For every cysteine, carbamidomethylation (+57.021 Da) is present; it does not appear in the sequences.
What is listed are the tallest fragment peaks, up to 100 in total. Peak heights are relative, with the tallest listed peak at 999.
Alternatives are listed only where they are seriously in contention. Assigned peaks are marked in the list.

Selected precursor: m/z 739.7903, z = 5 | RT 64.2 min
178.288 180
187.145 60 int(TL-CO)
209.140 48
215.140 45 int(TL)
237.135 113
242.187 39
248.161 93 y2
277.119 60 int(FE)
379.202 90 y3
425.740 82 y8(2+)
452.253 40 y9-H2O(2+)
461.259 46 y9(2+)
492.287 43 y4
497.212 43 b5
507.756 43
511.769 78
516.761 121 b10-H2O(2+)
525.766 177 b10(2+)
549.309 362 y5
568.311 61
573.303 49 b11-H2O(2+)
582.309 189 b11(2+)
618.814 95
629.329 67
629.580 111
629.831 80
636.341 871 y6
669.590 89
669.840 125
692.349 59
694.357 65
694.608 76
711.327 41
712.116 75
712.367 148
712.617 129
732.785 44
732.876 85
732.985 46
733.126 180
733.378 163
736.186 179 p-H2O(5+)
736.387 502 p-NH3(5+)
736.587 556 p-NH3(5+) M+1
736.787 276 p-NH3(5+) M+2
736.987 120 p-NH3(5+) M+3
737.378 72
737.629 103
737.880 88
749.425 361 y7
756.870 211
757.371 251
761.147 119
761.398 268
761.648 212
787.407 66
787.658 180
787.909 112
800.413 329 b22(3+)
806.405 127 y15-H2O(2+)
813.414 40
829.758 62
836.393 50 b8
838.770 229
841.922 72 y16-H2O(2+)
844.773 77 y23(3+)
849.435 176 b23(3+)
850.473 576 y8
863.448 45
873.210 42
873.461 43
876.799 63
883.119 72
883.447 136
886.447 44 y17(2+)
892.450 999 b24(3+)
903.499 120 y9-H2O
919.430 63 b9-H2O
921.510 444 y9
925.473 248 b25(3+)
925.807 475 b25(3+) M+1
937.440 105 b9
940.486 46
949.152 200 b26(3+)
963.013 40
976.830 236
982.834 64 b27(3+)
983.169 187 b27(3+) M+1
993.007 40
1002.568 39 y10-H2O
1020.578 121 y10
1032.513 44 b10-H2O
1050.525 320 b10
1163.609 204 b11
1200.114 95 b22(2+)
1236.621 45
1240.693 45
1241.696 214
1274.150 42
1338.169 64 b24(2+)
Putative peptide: STGNHPIETLLPLYHLHAAGFEFEVATISGLMTK, probability 0.99
Modified residues: none
Matched intensity: 64%
Bond coverage: 17 of 33
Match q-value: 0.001
Protein's organism: Escherichia coli
Neutral mass: 3693.915 Da
Residues whose order the peaks leave open: S1-H5, P6-E8, P12-H17, A18-E22, T33-K34

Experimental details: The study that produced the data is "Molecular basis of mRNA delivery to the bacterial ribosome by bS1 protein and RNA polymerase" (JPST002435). The sample under study is from Escherichia coli. Peptides were generated by digestion with trypsin. Acquisition details: instrument Orbitrap Fusion Lumos, fragmentation HCD.